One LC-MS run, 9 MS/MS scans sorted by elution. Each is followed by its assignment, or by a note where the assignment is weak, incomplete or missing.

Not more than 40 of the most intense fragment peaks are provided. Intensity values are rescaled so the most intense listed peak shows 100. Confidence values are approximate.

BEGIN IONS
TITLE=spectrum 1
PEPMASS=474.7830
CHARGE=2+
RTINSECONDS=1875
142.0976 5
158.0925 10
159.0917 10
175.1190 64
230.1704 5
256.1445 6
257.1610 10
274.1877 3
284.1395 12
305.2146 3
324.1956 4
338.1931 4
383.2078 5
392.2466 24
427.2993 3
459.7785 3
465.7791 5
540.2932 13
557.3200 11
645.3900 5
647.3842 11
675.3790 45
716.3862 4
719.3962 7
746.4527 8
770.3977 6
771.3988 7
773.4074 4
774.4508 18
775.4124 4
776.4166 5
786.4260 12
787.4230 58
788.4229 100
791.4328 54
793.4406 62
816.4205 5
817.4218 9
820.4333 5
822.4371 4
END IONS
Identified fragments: none
Best match: unidentified

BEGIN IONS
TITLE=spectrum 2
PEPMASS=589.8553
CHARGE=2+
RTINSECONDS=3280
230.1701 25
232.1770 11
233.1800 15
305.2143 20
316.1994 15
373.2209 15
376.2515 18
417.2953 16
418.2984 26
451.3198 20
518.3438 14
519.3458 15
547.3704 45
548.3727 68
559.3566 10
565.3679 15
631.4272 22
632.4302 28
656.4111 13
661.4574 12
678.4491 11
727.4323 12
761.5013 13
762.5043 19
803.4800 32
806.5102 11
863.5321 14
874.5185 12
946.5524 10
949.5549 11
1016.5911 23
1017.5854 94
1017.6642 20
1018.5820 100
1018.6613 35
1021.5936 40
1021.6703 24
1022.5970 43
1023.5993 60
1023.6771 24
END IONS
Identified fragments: none
Best match: no reliable match

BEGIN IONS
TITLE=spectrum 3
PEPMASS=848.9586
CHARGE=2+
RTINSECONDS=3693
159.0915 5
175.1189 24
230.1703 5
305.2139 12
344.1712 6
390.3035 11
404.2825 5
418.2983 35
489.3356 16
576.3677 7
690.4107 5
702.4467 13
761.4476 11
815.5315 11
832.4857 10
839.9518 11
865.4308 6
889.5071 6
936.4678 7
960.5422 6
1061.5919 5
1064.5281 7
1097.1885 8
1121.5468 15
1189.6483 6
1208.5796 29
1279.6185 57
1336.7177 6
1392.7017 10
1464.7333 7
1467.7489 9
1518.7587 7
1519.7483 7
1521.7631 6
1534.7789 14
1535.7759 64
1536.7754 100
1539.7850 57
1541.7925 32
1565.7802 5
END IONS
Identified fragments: none
Best match: none found

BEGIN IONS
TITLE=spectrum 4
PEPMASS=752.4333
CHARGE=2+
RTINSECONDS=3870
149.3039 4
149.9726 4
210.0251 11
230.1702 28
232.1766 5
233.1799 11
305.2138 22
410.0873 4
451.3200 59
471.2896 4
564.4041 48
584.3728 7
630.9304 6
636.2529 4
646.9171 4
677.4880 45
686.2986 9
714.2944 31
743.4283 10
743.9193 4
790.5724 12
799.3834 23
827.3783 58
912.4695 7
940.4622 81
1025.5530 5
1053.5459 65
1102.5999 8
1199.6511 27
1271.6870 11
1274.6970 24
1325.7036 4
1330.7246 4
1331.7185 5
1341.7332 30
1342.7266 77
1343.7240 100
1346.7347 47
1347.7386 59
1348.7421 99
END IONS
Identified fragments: none
Best match: unknown

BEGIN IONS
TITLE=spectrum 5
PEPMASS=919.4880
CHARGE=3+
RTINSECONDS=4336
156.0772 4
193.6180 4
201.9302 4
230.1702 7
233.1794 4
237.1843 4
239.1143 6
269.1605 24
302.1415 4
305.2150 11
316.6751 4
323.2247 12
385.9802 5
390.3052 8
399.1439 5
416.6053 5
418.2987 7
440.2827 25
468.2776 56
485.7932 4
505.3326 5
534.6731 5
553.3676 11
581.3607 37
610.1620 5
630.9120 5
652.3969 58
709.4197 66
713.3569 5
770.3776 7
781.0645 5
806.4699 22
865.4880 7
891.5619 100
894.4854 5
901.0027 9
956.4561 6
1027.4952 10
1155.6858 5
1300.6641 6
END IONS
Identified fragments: none
Best match: unknown

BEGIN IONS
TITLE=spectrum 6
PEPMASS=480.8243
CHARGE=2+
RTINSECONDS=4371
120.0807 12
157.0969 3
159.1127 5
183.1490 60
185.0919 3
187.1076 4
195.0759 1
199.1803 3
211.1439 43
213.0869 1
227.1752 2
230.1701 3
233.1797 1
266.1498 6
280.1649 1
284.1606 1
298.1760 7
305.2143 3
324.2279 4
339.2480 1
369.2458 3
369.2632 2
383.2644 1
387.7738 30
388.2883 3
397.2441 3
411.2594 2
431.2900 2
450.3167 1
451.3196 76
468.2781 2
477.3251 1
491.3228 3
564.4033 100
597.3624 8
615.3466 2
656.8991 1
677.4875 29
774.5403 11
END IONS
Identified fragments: none
Best match: no peptide assigned

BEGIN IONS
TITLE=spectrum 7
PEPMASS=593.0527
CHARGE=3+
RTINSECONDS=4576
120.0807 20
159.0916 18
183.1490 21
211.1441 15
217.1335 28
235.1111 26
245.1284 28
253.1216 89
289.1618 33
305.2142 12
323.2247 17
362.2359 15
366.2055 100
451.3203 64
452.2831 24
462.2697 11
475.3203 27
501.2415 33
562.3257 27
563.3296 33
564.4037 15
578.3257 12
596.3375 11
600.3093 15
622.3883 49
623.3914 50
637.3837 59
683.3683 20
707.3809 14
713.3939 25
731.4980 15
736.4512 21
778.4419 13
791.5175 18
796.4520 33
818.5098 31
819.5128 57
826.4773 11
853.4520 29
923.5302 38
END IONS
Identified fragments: 451.3203 [y1 +K(tmtpro)], 731.4980 [b4], 305.2142 [tag ion]
Best match: (tmtpro)-VTLLLQSPAVK(tmtpro)
Estimated confidence: 0.35

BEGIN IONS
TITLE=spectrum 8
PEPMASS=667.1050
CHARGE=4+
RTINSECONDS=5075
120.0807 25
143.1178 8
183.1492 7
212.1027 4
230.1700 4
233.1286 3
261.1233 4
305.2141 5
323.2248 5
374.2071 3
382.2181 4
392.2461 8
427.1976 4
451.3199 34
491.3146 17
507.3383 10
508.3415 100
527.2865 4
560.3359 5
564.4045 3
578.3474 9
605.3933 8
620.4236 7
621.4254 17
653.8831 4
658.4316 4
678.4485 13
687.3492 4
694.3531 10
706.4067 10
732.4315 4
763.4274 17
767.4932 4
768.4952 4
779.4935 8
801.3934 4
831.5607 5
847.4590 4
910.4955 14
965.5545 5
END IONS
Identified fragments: none
Best match: no reliable match

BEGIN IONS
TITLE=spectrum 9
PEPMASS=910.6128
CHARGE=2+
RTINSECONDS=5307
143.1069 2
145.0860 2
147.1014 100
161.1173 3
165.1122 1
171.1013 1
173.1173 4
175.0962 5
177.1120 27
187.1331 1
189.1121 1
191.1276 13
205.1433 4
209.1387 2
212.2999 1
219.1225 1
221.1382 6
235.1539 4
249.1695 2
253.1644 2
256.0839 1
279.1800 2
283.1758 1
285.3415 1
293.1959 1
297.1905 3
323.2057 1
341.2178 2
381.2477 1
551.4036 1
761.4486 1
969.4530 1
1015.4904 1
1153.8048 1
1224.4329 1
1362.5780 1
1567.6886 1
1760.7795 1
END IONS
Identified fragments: none
Best match: not identified

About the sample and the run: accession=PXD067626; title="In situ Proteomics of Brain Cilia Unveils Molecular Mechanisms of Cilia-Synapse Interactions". Source organism: Mus musculus. Proteins were proteolysed with trypsin. Ion dissociation was performed by HCD.